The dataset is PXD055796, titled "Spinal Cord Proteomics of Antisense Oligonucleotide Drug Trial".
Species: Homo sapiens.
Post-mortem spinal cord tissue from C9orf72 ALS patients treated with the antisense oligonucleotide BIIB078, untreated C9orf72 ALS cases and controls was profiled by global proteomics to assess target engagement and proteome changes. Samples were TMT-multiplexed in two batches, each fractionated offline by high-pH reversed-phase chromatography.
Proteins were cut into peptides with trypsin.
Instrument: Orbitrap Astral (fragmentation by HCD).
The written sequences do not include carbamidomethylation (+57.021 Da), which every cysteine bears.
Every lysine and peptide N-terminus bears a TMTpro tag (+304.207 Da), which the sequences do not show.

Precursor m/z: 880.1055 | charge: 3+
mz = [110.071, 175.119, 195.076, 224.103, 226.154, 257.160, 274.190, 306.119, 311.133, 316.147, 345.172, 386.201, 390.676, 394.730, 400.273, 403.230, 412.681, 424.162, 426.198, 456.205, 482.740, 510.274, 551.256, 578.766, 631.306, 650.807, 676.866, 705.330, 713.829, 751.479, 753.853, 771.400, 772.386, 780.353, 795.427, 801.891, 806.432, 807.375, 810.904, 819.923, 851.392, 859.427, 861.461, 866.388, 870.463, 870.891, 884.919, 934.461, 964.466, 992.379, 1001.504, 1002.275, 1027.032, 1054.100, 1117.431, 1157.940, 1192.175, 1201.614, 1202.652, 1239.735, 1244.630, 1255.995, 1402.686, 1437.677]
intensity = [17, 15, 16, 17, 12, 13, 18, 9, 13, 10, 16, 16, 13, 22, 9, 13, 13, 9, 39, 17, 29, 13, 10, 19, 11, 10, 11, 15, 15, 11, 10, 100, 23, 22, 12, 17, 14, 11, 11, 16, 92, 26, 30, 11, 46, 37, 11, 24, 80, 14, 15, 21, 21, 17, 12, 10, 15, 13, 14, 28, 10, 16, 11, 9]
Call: EGCEAIVDTGTSLMVGPVDEVR
Match probability: 0.90
Modifications: only the fixed ones; Elemental formula: C104[13C]7H185N27[15N]2O40S2; Precursor error: -0.1 ppm; Explained intensity: 36%; Protein's organism: Homo sapiens; Neutral mass: 2637.295 Da; Order not fixed by the main ion series: E1-E4, V7-T11, S12-L13, G16-D19
Matched peaks:
m/z 175.119: y1
m/z 274.190: y2
m/z 403.230: y3
m/z 771.400: y7
m/z 386.201: y7²⁺
m/z 870.463: y8
m/z 1001.504: y9
m/z 1201.614: y11
m/z 780.353: b4
m/z 851.392: b5
m/z 964.466: b6
m/z 1437.677: b11
m/z 257.160: y2-NH3
m/z 316.147: int. VDT